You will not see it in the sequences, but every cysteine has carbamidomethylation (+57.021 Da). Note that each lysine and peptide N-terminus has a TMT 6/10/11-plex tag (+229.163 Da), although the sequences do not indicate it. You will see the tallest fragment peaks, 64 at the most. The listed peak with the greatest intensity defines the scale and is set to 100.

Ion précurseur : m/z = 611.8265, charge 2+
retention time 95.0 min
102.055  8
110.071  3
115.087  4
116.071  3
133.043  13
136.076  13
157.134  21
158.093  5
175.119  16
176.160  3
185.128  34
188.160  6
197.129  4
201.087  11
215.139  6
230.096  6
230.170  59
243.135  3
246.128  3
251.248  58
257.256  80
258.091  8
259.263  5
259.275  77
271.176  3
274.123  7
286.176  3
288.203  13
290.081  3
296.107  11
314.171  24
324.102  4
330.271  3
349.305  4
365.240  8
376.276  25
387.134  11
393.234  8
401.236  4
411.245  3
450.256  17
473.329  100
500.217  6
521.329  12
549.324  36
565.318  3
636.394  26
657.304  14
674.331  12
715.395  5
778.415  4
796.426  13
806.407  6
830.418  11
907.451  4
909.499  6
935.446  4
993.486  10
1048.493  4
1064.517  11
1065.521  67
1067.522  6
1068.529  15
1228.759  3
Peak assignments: 102.055 -> Imm-E | 133.043 -> Imm-C(cam) | 136.076 -> Imm-Y | 158.093 -> y1-NH3 | 175.119 -> y1 | 230.170 -> cleaved tag | 271.176 -> y2-NH3 | 288.203 -> y2 | 365.240 -> a1 | 393.234 -> b1 | 450.256 -> b2 | 521.329 -> a3 | 549.324 -> b3 | 657.304 -> y5-NH3 | 674.331 -> y5 | 778.415 -> a5 | 806.407 -> b5 | 830.418 -> y7 | 907.451 -> a6 | 935.446 -> b6
Likeliest peptide: YGVPCELR (prob. 0.99)
Modified residues: only the fixed ones
Calculated monoisotopic mass: 1221.6379 Da
Mass error: +0.5 ppm
From protein: Phosphoribosylaminoimidazole carboxylase / phosphoribosylaminoimidazole-succinocarboxamide synthase (MGAL_10B064041, A0A8B6DDU4)
Species: Mytilus galloprovincialis
Neutral mass: 1221.638 Da

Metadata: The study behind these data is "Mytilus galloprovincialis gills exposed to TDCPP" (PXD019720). The origin of the sample is Mytilus galloprovincialis. Sample conditions: run type: fraction series; material: gills; mixed conditions: control, solvent control (acetone) and TDCPP 10 µg/L at 7 and 28 days; extract: high pH reversed-phase peptide fraction; fraction: fraction 3. Protein cleavage by trypsin. Mass spectrometer: LTQ Orbitrap Elite.